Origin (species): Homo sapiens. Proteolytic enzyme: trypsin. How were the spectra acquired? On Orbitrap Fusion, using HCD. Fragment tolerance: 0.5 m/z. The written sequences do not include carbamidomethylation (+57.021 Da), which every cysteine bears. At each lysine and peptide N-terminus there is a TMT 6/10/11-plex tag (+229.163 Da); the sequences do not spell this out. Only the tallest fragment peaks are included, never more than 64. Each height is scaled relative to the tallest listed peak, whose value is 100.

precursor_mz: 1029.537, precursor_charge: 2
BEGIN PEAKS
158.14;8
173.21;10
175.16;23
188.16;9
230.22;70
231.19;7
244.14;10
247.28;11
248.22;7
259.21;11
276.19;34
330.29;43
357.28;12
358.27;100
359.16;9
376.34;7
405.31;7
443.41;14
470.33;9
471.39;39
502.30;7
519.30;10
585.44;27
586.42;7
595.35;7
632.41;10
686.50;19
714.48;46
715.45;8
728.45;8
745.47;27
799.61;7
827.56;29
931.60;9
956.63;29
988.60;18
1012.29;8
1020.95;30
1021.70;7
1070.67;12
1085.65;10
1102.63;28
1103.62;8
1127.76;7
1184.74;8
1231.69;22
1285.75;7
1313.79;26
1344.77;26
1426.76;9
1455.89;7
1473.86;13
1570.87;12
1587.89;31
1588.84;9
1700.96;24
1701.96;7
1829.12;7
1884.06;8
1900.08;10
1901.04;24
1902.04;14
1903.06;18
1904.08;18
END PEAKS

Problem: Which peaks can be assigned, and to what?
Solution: y1-NH3 = 158.14, y1 = 175.16, y2-NH3 = 259.21, y2 = 276.19, a1 = 330.29, b1 = 358.27, b1 iso1 = 359.16, y3 = 405.31, a2 = 443.41, b2 = 471.39, y4-NH3 = 502.30, y4 = 519.30, b3 = 585.44, b3 iso1 = 586.42, y5 = 632.41, a4 = 686.50, b4 = 714.48, b4 iso1 = 715.45, y6 = 745.47, a5 = 799.61, b5 = 827.56, y8 = 931.60, b6 = 956.63, y9 = 988.60, prec-H2O 2+ = 1020.95, b7 = 1070.67, y10-NH3 = 1085.65, y10 = 1102.63, y10 iso1 = 1103.62, b8 = 1127.76, b9 = 1184.74, y11 = 1231.69, a10 = 1285.75, b10 = 1313.79, y12 = 1344.77, b11 = 1426.76, y13-H2O = 1455.89, y13 = 1473.86, y14-NH3 = 1570.87, y14 = 1587.89, y14 iso1 = 1588.84, y15 = 1700.96, y15 iso1 = 1701.96, b15 = 1884.06

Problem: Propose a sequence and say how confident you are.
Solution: QINELENGGEILNETR, very high

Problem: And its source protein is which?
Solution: Glutamyl-tRNA(Gln) amidotransferase subunit B, mitochondrial (GATB, O75879), residues 299 to 314.